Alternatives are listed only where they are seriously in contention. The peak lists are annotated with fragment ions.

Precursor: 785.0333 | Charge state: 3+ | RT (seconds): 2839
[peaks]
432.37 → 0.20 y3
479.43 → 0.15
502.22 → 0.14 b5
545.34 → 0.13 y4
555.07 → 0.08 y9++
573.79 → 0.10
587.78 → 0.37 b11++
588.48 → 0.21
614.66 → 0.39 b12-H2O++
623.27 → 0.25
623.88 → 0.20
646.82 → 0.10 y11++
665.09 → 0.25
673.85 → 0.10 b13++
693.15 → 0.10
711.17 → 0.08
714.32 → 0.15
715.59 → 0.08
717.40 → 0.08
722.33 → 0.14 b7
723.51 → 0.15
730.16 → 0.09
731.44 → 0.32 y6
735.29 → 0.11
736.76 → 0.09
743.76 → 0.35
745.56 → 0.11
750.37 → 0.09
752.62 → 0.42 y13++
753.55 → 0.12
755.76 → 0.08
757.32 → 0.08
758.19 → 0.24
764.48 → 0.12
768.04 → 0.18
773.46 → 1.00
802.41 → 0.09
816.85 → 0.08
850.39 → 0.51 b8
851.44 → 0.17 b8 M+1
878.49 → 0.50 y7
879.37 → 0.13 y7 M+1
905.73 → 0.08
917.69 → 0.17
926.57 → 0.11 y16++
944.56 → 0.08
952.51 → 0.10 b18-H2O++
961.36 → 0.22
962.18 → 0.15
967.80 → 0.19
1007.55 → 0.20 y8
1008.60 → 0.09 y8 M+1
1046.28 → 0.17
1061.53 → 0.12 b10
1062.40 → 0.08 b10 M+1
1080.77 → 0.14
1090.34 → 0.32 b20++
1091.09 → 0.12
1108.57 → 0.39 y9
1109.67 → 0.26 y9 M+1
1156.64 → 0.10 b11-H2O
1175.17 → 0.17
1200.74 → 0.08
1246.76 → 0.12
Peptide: M(+15.99)PSAVGYQPNLATEM(+15.99)GELQER [0.99]
Modifications: oxidation on M1 and oxidation on M15
Elemental formula: C98H157N27O36S2
Precursor error: +2.3 ppm
Bonds covered: 12 of 20
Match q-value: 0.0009
Neutral mass: 2352.078 Da
Stretches of unproven order: M1-V5, G6-Y7, P9-N10, G16-E17, Q19-E20

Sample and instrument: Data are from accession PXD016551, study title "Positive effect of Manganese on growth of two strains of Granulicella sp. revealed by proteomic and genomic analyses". The origin of the sample is Granulicella sp. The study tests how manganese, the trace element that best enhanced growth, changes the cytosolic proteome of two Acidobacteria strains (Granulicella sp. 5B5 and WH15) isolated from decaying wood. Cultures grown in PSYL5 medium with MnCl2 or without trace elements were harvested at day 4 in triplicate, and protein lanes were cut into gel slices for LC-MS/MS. Sample conditions: strain: WH15; genome: CP042596; material: cells (cytosolic protein extract); time: day 4 of growth; medium: PSYL5 medium. Digestion was done with trypsin. Acquisition: CID on LTQ Orbitrap Velos. Low-resolution MS/MS; allow 0.5 m/z on fragment masses.